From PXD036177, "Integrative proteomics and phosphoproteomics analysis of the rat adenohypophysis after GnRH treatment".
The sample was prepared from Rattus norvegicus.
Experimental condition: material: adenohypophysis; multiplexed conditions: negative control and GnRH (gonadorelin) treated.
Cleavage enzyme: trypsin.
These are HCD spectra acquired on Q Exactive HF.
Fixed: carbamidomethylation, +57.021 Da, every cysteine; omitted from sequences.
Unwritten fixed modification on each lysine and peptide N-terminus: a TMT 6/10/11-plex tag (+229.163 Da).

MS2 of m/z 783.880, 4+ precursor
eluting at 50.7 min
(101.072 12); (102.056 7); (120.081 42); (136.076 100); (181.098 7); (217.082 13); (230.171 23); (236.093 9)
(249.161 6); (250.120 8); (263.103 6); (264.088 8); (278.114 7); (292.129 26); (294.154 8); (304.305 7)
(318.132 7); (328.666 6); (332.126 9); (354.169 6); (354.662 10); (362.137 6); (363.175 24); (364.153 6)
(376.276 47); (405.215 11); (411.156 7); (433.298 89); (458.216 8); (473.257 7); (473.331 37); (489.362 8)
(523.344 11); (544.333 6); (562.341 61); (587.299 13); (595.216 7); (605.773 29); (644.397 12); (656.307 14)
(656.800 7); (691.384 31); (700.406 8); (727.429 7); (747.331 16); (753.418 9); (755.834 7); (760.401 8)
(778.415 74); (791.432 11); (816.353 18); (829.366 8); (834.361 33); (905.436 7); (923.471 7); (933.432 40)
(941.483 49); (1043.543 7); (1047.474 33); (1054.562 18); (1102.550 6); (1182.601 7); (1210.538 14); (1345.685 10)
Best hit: NENCSVNYTTDFIYQLYSEEGK
Probability correct: 0.99
Could also be: none close
Calculated monoisotopic mass: 3131.4799 Da
Intensity explained: 73%
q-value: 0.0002
Source protein: ATP-dependent 6-phosphofructokinase, platelet type (Pfkp, P47860)
Residues: 638-659
Order not shown by the fragments: N1-E2, T9-I13, Y14-Q15
Labelled peaks: 376.276 y1, 433.298 y2, 562.341 y3, 691.384 y4, 778.415 y5, 941.483 y6, 1054.562 y7, 1345.685 y9, 473.257 b2, 587.299 b3, 747.331 b4, 834.361 b5, 933.432 b6, 1047.474 b7, 1210.538 b8, 544.333 y3-H2O, 760.401 y5-H2O, 923.471 y6-H2O, 816.353 b5-H2O, 905.436 a6, 217.082 int. TD, 250.120 int. NY-CO, 263.103 int. DF, 278.114 int. NY, 292.129 int. YQ, 318.132 int. TTD, 364.153 int. TDF, 405.215 int. IYQ, 101.072 immonium Q, 102.056 immonium E, 120.081 immonium F, 136.076 immonium Y, 230.171 cleaved tag